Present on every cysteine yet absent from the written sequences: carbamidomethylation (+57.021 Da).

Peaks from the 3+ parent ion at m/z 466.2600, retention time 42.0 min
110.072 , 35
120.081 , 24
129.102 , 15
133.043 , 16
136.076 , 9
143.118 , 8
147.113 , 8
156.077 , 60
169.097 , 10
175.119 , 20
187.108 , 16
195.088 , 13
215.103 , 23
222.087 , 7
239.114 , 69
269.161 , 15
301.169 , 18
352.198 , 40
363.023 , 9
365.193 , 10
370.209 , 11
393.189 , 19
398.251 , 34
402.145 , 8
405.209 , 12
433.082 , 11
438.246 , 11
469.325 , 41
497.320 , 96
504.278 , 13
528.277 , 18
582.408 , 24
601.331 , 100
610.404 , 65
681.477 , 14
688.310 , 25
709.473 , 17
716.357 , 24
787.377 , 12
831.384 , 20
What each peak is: 156.077 -> y1, 269.161 -> y2, 370.209 -> y3, 528.277 -> y5, 688.310 -> y6, 787.377 -> y7, 398.251 -> b3, 497.320 -> b4, 610.404 -> b5, 709.473 -> b6, 352.198 -> y3-H2O, 469.325 -> a4, 582.408 -> a5, 681.477 -> a6, 110.072 -> imm(H), 133.043 -> imm(C(cam))
Leading candidate: RLQVIVCSATLH
Confidence: 0.90
Modified residues: only the fixed ones; Formula: C60H105N19O17S; Monoisotopic mass: 1395.7657 Da; Error: -5.4 ppm; Share of listed intensity explained: 52%; From protein: ATP-dependent RNA helicase DDX1 (DDX1, Q92499)

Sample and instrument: Taxonomy: Homo sapiens. MS/MS fragmentation: HCD.